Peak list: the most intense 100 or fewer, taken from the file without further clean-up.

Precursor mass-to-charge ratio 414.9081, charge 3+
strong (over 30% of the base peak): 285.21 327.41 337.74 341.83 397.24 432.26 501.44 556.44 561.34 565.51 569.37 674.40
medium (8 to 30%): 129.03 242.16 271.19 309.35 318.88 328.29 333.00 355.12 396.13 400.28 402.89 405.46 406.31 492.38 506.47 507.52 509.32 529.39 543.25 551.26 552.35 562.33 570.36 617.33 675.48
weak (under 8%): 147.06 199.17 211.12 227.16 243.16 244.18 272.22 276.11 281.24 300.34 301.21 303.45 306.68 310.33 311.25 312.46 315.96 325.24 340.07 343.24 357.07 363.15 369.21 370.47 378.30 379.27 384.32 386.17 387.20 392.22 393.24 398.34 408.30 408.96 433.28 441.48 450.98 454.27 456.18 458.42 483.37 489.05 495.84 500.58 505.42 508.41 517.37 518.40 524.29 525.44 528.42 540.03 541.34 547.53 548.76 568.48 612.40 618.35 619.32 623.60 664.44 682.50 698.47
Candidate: LKTPEIEVWK
Match confidence: 99%
PTMs: none | Molecular formula: C59H95N13O16 | Precursor error: +0.4 ppm | Explained intensity: 54% | Cleavages seen: 7 of 9 | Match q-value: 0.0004 | Order taken from the database: P4-E5, V8-W9
Ion assignments:
561.34	y4
501.44	y8++
565.51	y9++
337.74	y5++
432.26	y3
569.37	b5
397.24	b7-H2O++
341.83	b6++
285.21	b5++
674.40	y5
406.31	b7++
562.33	y4 13C
492.38	y8-H2O++
570.36	b5 13C
242.16	b2
675.48	y5 13C
433.28	y3 13C
343.24	b3
682.50	b6
147.06	y1
325.24	b3-H2O

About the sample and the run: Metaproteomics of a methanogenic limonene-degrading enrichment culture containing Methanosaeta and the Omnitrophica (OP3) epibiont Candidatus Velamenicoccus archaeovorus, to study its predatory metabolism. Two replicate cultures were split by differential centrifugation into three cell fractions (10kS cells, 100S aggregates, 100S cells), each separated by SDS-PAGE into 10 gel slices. The proteins underwent trypsin digestion. The instrument was LTQ Orbitrap Velos, and the fragmentation method was CID. The fragment scans are low resolution (about ±0.5 m/z).